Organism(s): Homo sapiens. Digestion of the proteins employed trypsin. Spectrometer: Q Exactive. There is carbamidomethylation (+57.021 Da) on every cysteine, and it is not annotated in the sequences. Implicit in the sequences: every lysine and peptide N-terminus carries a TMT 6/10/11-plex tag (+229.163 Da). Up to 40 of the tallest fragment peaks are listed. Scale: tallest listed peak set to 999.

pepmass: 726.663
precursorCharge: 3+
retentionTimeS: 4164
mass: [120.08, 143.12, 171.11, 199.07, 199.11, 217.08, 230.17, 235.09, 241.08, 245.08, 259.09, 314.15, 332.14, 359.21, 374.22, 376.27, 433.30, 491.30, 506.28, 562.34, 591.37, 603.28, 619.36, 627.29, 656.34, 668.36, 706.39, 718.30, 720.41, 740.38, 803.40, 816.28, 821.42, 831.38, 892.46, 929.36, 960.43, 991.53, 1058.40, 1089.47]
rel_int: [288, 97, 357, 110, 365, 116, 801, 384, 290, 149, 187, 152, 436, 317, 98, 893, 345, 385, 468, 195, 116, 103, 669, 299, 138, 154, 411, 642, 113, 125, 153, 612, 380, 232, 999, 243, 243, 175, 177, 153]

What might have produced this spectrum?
{"SGCS[Phospho]DLEEAVDSGADK": "95%"}

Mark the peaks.
376.27 (y1); 491.30 (y2); 562.34 (y3); 619.36 (y4); 706.39 (y5); 821.42 (y6); 991.53 (y8); 374.22 (b2); 816.28 (b5); 929.36 (b6); 1058.40 (b7); 803.40 (y6-H2O); 603.28 (b4-H3PO4); 718.30 (b5-H3PO4); 831.38 (b6-H3PO4); 960.43 (b7-H3PO4); 1089.47 (b8-H3PO4); 143.12 (internal AV-CO); 171.11 (internal AV); 241.08 (internal EE-H2O); 259.09 (internal EE); 230.17 (intact tag)

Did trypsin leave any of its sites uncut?
No, none.